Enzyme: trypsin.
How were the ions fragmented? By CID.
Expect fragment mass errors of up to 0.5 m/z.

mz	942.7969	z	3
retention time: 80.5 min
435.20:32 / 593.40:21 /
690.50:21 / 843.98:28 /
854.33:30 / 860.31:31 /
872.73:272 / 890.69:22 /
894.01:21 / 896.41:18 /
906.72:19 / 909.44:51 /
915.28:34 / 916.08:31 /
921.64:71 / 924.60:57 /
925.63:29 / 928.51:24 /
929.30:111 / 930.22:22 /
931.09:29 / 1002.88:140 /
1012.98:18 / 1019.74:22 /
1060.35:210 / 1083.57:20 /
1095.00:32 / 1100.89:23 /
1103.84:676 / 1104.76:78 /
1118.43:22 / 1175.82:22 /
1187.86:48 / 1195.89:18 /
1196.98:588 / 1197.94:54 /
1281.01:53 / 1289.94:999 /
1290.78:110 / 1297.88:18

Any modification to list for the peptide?
Yes. To report: oxidation on M2.

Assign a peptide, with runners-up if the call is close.
TM[Oxidation]WWSDFIGELVVAGVESIGTNDKR
Est. probability: 98%
Next best: n/a

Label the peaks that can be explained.
435.20 b(3); 690.50 y(6); 843.98 y(16)^2; 860.31 y(23)^3; 872.73 y(17)^2; 929.30 y(18)^2; 1002.88 y(19)^2; 1060.35 y(20)^2 or b(19)-H2O^2; 1083.57 b(8); 1103.84 y(21)^2; 1118.43 y(10); 1196.98 y(22)^2; 1289.94 y(23)^2

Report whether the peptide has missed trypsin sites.
1 missed: after K24.